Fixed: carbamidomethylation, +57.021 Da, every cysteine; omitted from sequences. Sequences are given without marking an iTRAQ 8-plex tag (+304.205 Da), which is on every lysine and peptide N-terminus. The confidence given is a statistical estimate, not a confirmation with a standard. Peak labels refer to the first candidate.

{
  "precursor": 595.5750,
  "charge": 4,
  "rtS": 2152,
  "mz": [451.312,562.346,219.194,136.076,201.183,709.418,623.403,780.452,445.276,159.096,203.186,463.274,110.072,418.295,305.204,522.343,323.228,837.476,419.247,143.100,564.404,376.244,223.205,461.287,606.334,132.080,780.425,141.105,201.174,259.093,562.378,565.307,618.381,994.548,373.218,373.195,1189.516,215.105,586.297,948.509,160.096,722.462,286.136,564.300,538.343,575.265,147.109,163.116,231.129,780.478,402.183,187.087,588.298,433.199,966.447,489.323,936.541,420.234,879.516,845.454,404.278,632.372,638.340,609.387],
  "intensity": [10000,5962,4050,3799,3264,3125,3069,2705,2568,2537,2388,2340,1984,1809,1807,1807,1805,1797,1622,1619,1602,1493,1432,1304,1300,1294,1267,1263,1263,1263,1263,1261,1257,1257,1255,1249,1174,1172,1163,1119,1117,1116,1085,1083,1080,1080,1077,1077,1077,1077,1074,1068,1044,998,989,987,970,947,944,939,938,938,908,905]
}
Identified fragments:
136.076  Imm-Y
286.136  int AVD
419.247  y5²⁺
445.276  b2-H2O
451.312  y1
463.274  b2
522.343  y2
562.346  b3
623.403  y3
709.418  b4
722.462  y4
780.452  b5
837.476  y5
879.516  b6
936.541  y6
994.548  b7
Peptide matches: {"GTVFAVDASGAYVDVTAK": "99%"}
Chemical formula: C93[13C]14H171N25[15N]2O33
Monoisotopic mass: 2378.2943 Da
Cleavages seen: 12 of 17
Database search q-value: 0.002

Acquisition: The biological material was derived from Arachis hypogaea. Recorded for this sample: run type: fraction series; material: shell; extract: high-pH reversed-phase peptide fraction; itraq channels: mixed treatment conditions. Proteolytic enzyme: trypsin. The mass spectrometer used for acquisition was TripleTOF 5600.